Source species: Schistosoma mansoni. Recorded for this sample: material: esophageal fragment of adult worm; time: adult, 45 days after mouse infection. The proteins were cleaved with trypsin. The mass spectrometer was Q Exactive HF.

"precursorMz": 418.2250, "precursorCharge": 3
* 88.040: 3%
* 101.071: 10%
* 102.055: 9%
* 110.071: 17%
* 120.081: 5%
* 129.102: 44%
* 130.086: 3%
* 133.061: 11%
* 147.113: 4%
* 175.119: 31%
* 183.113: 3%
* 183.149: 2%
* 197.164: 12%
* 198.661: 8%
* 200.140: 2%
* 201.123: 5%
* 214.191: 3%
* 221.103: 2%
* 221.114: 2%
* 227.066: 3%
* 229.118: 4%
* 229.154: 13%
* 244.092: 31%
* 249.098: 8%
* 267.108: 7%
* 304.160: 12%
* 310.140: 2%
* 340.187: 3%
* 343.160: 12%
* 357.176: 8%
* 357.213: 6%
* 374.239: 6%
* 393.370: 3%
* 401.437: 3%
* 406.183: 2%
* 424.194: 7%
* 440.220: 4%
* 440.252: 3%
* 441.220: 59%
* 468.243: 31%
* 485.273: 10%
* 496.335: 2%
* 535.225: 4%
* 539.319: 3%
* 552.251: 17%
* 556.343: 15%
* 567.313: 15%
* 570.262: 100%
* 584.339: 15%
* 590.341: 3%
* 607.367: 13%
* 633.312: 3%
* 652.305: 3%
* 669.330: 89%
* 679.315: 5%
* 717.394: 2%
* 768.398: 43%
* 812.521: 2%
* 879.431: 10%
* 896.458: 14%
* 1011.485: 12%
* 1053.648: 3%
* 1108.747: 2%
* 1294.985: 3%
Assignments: 570.262 = y4; 669.330 = y5; 441.220 = y3; 768.398 = y6; 244.092 = internal DQ; 468.243 = b4-NH3; 175.119 = y1; 110.071 = imm H; 552.251 = y4-H2O; 556.343 = a5; 584.339 = b5; 567.313 = b5-NH3; 896.458 = y7; 343.160 = internal DQV; 1011.485 = y8; 304.160 = y2; 879.431 = y7-NH3; 101.071 = imm Q; 485.273 = b4; 102.055 = imm E; 357.176 = internal IDQ; 249.098 = internal EH-H2O; 424.194 = y3-NH3; 267.108 = internal EH; 357.213 = b3; 201.123 = internal ID-CO; 229.118 = internal ID; 440.220 = y7-NH3 2+; 652.305 = y5-NH3; 214.191 = a2; 88.040 = imm D; 340.187 = b3-NH3; 221.114 = y3 2+
First choice: KIDQVVEHER
ID confidence: very strong
Modifications: none
Calculated mass: 1251.6571 Da
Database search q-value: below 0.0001
Protein match: Protein sleepless (G4LZC5)
Protein's organism: Schistosoma mansoni
Measured neutral mass: 1251.653 Da
Residues whose order the peaks leave open: K1-I2